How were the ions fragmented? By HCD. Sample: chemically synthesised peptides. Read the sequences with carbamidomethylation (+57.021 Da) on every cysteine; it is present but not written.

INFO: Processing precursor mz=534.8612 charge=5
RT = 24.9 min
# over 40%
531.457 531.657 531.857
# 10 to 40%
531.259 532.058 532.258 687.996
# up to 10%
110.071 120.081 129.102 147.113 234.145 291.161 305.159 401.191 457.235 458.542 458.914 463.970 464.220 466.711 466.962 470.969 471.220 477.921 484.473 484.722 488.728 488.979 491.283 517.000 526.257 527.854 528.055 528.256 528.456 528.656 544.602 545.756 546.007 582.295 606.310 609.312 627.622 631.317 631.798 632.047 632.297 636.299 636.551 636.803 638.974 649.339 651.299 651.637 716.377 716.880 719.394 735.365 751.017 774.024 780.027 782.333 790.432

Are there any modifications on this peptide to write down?
None.

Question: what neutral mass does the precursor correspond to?
The value is 2669.270 Da, the product of (m/z − 1.00728) and 5.

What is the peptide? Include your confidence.
KQNTHFSDKDGDEQLHAIDASVSK [firm, 99%]

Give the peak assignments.
110.071: immonium H
120.081: b2-H2O²⁺
129.102: y1-H2O
147.113: y1
234.145: y2
305.159: b5²⁺
401.191: b10³⁺
458.542: b12³⁺
491.283: y5
531.259: p-H2O⁵⁺
531.457: p-NH3⁵⁺
531.657: p-NH3⁵⁺ isotope
531.857: p-NH3⁵⁺ 2nd isotope
532.058: p-NH3⁵⁺ 3rd isotope
606.310: y6
609.312: b5
627.622: b16³⁺
638.974: y18³⁺
649.339: y12²⁺
651.299: b17³⁺
651.637: b17³⁺ isotope
687.996: y19³⁺
719.394: y7
735.365: y14²⁺
751.017: b20³⁺
780.027: b21³⁺
790.432: y8

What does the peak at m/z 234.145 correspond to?
The peak at m/z 234.145 is the ion y2, which here means the last 2 residues (SK), charge 1+.

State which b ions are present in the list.
b5, b10, b12, b16, b17, b20 and b21.

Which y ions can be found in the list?
y1, y2, y5, y6, y7, y8, y12, y14, y18 and y19.

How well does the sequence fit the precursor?
Theoretical m/z = 534.8609, thus error = +0.6 ppm.